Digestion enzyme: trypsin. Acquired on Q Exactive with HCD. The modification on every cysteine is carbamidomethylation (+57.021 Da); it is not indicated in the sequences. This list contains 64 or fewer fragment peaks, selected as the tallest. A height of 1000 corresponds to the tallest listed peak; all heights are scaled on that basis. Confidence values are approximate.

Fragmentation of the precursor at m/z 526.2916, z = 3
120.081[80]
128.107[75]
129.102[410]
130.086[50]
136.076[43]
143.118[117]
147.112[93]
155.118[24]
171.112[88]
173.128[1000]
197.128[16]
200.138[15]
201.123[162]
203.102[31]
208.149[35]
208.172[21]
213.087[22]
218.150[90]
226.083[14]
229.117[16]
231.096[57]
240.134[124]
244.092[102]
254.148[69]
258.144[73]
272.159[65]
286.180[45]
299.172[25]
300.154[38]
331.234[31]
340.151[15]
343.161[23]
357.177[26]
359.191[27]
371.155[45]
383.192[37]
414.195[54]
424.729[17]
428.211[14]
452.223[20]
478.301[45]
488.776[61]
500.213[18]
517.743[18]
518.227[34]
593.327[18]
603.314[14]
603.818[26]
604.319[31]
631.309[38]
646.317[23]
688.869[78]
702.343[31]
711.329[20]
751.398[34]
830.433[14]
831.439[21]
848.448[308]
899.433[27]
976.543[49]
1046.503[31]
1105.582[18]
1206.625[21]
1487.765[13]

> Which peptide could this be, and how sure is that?
1. TVGITEKPSADFLAK (very strong, 99%)

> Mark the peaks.
173.13 [a2], 129.10 [y1-18], 848.45 [y8], 201.12 [b2], 240.13 [b3-18], 143.12 [int. GI-28], 147.11 [y1], 218.15 [y2], 171.11 [int. GI], 120.08 [immonium F], 688.87 [y13^2], 258.14 [b3], 254.15 [int. GIT-18], 272.16 [int. GIT], 488.78 [y9^2], 231.10 [int. TE], 130.09 [y1-17], 976.54 [y9], 478.30 [y4], 371.16 [int. PSAD], 631.31 [int. PSADFL], 751.40 [y7], 203.10 [int. TE-28], 604.32 [y11^2 M+1], 331.23 [y3], 359.19 [int. TEK], 603.82 [y11^2], 213.09 [int. TE-18], 1206.63 [y11], 1105.58 [y10], 593.33 [y5], 424.73 [y8^2], 200.14 [y2-18], 830.43 [y8-18]

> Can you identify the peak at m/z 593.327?
m/z: 593.327 | Ion: y5 | Description: the last 5 residues (DFLAK), charge 1+

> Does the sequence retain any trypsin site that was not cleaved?
Zero missed sites.

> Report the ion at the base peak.
The ion at m/z 173.128 is a2, corresponding to the first 2 residues (TV), charge 1+, minus CO.

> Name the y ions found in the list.
y1, y2, y3, y4, y5, y7, y8, y9, y10, y11 and y13.